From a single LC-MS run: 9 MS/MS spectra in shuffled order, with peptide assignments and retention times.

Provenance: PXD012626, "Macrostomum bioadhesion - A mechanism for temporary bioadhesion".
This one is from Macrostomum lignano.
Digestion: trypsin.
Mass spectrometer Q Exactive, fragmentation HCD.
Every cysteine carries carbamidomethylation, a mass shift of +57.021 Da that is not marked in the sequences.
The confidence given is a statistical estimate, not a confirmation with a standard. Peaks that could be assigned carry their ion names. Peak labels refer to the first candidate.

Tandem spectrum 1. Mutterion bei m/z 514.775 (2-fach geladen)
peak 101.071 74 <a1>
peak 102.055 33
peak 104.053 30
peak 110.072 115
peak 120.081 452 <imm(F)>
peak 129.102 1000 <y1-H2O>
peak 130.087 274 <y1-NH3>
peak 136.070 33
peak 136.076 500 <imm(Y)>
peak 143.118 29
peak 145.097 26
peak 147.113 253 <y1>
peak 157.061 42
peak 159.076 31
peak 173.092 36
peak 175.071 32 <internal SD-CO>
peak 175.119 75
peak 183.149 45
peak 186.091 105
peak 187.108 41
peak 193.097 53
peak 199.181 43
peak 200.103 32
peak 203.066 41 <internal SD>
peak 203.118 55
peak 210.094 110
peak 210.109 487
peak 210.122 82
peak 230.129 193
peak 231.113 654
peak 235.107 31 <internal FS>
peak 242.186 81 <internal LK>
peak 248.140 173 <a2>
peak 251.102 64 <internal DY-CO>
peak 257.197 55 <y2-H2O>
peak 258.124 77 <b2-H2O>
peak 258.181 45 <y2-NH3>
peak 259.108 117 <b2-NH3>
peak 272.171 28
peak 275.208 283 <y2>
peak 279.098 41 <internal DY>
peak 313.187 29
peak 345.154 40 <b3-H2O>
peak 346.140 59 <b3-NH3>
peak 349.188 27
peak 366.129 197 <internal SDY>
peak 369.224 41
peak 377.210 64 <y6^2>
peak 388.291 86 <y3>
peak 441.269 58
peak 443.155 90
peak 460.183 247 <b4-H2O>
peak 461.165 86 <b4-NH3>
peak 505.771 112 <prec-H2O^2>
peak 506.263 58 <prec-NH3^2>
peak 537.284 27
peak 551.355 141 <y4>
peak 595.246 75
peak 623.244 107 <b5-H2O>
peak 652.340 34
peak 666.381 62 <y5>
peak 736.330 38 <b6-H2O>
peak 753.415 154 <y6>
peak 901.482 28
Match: QFSDYLKK
Match probability: 0.99
Also possible: none
Recorded at 27.8 min

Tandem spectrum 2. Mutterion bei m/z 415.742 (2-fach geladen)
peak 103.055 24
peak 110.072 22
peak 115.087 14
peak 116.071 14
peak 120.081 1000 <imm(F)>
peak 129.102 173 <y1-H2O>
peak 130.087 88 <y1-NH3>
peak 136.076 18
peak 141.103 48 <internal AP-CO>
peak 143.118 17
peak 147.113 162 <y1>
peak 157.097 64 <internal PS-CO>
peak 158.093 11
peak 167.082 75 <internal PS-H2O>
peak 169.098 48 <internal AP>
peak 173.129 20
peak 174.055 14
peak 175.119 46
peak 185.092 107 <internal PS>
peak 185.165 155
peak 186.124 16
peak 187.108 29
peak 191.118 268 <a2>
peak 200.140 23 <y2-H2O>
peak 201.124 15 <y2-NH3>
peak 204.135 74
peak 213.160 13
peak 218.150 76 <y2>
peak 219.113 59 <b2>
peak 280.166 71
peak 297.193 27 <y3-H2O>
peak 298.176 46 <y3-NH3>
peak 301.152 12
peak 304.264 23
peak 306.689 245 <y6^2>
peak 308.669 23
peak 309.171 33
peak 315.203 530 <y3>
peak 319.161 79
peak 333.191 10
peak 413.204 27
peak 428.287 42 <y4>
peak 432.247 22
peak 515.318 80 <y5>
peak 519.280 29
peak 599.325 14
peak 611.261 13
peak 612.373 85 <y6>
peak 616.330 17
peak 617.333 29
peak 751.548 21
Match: FAPSIPAK
Match probability: 0.99
Also possible: none
Recorded at 26.9 min

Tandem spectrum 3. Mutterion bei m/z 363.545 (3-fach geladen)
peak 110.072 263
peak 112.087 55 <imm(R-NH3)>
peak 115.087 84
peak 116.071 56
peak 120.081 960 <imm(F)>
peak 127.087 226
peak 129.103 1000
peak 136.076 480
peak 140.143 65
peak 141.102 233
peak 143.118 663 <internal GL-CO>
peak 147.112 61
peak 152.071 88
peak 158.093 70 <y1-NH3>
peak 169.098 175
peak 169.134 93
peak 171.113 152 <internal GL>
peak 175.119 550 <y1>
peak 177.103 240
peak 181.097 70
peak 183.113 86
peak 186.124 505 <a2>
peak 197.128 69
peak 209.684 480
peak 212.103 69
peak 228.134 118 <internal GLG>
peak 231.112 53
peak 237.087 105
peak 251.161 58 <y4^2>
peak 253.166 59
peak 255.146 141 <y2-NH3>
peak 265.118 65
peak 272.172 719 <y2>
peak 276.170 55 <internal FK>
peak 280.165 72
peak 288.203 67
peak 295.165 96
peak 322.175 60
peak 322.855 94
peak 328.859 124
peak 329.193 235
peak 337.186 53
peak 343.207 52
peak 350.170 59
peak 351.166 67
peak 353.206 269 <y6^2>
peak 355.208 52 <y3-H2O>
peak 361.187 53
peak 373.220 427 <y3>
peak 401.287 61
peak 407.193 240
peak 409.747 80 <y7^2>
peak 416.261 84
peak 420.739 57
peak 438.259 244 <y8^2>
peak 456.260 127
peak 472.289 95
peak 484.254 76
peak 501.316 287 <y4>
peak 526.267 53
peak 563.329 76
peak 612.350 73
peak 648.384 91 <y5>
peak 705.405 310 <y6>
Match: NVGLGFKTPR
Match probability: 0.99
Also possible: none
Recorded at 28.0 min

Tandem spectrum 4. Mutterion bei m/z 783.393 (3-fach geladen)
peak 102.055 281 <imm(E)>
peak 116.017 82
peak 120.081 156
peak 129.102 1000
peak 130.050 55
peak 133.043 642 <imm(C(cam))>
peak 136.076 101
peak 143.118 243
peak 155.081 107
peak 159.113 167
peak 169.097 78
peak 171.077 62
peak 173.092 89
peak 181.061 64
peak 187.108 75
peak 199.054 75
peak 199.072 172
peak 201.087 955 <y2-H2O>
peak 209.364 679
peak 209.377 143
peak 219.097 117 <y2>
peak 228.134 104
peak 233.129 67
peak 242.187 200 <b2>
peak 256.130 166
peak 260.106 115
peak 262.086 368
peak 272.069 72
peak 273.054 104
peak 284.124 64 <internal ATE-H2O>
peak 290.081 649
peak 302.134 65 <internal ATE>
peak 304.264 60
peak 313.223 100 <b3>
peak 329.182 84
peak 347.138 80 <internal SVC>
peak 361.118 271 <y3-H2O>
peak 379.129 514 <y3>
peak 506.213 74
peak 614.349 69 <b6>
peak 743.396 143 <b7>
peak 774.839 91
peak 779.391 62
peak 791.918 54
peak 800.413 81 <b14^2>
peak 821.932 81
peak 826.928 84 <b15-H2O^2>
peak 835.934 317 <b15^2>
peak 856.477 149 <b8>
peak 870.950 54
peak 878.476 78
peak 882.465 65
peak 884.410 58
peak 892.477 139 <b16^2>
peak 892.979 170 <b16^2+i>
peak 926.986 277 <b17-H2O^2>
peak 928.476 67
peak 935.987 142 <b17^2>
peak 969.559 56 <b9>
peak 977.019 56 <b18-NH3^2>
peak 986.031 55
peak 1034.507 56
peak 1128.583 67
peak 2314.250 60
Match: LKATEAELIEERDTALSVCEA
Match probability: 0.99
Also possible: none
Recorded at 38.9 min

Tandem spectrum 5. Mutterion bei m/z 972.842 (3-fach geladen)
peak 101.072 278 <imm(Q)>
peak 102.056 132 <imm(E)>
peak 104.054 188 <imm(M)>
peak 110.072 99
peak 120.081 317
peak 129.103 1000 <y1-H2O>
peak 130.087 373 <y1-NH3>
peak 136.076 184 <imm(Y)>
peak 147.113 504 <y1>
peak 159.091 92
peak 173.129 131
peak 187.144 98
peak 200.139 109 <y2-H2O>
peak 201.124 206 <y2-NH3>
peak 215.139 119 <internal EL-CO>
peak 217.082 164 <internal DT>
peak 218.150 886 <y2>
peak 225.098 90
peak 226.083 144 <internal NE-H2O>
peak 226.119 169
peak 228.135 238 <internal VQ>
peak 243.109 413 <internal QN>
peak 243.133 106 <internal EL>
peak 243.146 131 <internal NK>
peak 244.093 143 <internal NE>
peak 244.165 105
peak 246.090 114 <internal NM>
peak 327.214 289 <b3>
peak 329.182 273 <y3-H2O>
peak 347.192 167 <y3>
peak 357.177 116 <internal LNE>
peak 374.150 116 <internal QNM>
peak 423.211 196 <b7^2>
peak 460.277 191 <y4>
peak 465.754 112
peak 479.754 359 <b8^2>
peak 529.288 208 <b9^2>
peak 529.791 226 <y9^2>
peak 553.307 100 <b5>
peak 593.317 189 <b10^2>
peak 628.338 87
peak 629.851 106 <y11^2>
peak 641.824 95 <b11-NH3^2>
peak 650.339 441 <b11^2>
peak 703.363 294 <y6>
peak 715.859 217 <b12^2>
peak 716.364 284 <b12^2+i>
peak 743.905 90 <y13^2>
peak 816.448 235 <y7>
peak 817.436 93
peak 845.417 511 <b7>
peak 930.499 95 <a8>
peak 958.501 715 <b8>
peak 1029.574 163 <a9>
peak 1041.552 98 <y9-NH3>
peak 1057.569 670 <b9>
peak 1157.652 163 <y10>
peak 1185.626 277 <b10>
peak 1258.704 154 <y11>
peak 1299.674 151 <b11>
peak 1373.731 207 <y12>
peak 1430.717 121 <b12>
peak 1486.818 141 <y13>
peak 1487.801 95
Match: IGRPEYELVQNMIDTVNKLNELEAK
Match probability: 0.99
Also possible: none
Recorded at 62.1 min

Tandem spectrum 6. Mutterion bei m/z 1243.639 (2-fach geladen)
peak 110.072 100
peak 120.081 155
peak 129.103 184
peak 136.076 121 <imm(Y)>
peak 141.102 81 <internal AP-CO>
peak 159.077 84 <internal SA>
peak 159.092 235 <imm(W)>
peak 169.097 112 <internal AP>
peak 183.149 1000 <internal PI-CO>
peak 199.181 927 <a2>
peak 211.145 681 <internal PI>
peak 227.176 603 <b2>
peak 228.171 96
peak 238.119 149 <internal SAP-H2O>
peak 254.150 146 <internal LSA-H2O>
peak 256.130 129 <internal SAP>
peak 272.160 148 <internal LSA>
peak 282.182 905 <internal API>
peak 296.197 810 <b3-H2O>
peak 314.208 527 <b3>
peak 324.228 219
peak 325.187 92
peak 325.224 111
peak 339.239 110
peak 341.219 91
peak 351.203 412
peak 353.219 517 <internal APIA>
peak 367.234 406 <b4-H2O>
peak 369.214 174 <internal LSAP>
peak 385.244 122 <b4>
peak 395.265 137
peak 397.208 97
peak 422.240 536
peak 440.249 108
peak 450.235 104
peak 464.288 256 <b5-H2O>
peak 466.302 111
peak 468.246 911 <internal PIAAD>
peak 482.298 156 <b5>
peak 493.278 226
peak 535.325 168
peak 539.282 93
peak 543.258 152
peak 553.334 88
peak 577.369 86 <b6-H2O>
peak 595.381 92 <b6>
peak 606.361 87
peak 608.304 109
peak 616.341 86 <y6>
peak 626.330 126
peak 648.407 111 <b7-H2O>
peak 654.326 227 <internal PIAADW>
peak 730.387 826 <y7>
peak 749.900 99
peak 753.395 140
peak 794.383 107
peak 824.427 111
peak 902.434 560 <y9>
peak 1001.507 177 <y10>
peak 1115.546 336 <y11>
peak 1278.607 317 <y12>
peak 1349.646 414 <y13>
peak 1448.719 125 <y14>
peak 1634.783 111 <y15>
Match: LLSAPIAADWVAYNVGDNRGEVVG
Match probability: 0.99
Also possible: none
Recorded at 55.5 min

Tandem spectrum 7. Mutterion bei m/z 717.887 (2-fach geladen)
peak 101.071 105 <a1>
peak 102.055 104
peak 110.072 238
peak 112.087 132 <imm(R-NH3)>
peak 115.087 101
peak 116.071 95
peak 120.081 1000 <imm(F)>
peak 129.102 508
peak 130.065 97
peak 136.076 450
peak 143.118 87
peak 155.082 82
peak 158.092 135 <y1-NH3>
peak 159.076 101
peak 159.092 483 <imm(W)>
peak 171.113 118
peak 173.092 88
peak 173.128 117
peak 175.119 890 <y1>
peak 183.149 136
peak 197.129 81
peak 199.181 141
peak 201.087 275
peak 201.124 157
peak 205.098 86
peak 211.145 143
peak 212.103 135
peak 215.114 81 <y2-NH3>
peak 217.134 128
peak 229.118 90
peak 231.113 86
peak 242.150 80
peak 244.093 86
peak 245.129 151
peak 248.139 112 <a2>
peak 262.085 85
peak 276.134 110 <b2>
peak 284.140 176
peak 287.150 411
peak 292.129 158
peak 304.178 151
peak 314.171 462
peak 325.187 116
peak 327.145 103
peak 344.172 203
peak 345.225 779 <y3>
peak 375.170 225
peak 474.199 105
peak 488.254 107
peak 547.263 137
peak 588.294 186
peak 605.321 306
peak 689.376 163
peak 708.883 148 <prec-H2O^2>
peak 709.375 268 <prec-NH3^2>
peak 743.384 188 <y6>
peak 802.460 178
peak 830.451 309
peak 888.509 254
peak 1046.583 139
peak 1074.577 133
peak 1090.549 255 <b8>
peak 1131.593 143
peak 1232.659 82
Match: QFLFRPWDIGR
Match probability: 0.95
Also possible: none
Recorded at 49.0 min

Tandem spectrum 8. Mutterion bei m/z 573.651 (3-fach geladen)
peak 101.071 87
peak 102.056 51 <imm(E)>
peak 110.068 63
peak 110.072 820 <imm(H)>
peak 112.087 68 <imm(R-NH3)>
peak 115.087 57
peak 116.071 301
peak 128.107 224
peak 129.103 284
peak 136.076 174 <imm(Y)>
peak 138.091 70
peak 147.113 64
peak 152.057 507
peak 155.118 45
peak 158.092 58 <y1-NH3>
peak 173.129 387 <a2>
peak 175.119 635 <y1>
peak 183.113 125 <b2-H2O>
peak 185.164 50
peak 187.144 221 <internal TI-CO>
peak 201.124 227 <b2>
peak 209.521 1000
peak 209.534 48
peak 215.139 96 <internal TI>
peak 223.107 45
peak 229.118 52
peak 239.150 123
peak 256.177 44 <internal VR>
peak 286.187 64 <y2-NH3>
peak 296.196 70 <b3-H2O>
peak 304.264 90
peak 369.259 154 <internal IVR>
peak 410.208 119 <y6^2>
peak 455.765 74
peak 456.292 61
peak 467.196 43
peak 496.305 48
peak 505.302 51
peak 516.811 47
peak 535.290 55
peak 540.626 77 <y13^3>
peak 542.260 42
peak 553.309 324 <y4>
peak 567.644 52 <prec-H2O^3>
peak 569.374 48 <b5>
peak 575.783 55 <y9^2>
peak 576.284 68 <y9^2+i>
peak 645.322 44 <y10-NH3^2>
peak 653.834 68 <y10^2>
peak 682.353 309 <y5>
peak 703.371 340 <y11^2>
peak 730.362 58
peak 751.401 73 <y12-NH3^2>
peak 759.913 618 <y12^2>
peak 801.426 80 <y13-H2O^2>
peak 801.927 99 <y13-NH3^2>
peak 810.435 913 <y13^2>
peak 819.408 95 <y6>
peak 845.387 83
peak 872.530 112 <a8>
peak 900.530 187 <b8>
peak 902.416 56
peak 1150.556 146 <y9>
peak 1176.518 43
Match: VTIVRPYAHESYKR
Match probability: 0.99
Also possible: none
Recorded at 22.2 min

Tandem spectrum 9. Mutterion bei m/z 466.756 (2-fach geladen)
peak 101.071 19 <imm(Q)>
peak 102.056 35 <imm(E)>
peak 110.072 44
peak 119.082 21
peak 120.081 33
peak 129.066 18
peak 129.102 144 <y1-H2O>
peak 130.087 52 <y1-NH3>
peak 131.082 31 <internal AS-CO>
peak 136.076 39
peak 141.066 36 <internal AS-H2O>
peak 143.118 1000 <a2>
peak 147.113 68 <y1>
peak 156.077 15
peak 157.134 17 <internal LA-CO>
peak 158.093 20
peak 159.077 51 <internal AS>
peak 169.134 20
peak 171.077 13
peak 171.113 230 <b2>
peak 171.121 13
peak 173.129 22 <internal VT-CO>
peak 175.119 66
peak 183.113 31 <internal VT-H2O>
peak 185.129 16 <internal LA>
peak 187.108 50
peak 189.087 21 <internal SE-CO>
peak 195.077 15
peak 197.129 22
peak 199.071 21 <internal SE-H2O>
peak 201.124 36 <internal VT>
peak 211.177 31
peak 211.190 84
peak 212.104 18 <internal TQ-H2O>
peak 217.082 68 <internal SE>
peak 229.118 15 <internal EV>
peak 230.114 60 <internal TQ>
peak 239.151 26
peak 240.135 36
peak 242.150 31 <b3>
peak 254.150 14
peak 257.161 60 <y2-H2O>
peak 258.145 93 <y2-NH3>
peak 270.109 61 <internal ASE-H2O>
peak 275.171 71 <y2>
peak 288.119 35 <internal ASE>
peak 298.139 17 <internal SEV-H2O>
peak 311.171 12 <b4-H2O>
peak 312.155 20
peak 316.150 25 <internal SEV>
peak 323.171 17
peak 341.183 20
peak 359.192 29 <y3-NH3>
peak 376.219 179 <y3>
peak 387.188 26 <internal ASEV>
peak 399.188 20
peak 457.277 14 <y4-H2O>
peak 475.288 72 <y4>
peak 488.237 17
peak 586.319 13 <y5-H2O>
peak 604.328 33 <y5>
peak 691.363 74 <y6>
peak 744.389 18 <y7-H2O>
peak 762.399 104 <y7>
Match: GLASEVTQK
Match probability: 0.99
Also possible: none
Recorded at 22.7 min